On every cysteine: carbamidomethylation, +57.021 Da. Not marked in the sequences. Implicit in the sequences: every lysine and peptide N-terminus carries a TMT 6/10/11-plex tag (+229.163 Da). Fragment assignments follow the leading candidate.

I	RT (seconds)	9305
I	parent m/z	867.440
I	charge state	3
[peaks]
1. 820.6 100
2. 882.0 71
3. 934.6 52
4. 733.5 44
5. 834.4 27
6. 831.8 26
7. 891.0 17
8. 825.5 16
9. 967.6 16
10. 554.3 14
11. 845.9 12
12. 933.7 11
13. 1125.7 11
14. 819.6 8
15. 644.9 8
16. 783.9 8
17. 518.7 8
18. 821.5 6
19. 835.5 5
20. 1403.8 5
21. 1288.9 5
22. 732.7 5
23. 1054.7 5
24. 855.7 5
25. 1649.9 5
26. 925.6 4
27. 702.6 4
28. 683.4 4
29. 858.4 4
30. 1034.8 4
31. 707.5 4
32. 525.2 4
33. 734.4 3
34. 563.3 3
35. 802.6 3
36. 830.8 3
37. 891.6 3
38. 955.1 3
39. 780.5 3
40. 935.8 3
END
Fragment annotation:
* 733.5 = y4
* 933.7 = y6
* 1034.8 = y7
* 707.5 = b5
* 967.6 = b7
* 1054.7 = b8
* 1125.7 = b9
* 1288.9 = b10
* 644.9 = b10++
* 1403.8 = b11
* 702.6 = b11++
* 783.9 = b12++
* 834.4 = b13++
* 934.6 = b15++
* 554.3 = b9-H2O++
* 1649.9 = b13-H2O
* 825.5 = b13-H2O++
* 925.6 = b15-H2O++
* 820.6 = y5 or b6
* 882.0 = b14-H2O++ or y13-H2O++
* 891.0 = y13++ or b14++
* 734.4 = y4 iso1
Best candidate: AAGYDLFSAYDYTISPMEK, 99%
PTMs: only the fixed ones | Monoisotopic mass: 2599.2922 Da | Explained intensity: 80% | Bond coverage: 9 of 18 | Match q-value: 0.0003 | Source protein: Deoxyuridine 5'-triphosphate nucleotidohydrolase (Dut, Q9CQ43) | Location: 43-61 | Species: Mus musculus | Precursor neutral mass: 2599.298 Da

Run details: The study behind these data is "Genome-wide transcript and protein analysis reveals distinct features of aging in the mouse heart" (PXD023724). In terms of species, the sample is from Mus musculus. Cross-sectional aging study of hearts from genetically diverse Diversity Outbred mice at 6, 12 and 18 months of age, combining transcriptome and TMT proteome data to find age-related changes and genetic loci modulating them. Ten mice of mixed age and sex were labelled per TMT 10-plex batch, and each batch was fractionated. The sample: strain: Diversity Outbred; material: heart; mixed in run: 10 mice of ages 6, 12 and 18 months, both sexes. For digestion, trypsin was used. Precursors were fragmented using CID; instrument: Orbitrap Fusion. Fragment tolerance: 0.5 m/z.